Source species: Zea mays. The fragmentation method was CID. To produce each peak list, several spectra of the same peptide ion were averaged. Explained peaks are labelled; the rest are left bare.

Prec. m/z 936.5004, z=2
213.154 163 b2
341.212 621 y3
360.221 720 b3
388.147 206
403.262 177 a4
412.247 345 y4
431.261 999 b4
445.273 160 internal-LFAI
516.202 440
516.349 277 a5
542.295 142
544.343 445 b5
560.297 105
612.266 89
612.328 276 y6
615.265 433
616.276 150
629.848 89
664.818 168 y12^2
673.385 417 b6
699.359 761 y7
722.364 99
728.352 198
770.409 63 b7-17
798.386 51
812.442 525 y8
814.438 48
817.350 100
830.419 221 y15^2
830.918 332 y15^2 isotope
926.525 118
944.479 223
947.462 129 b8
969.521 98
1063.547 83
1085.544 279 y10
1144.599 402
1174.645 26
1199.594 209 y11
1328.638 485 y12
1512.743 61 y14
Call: VLFAIENC(+57.02)LLSAEAPPK
Confidence in the match: 99%
Not ruled out: -
PTMs: carbamidomethylation on C8
Calculated mass: 1870.9863 Da
Matched intensity: 72%
Bond coverage: 12 of 16
Order not fixed by the main ion series: V1-L2, A12-E13, P15-K17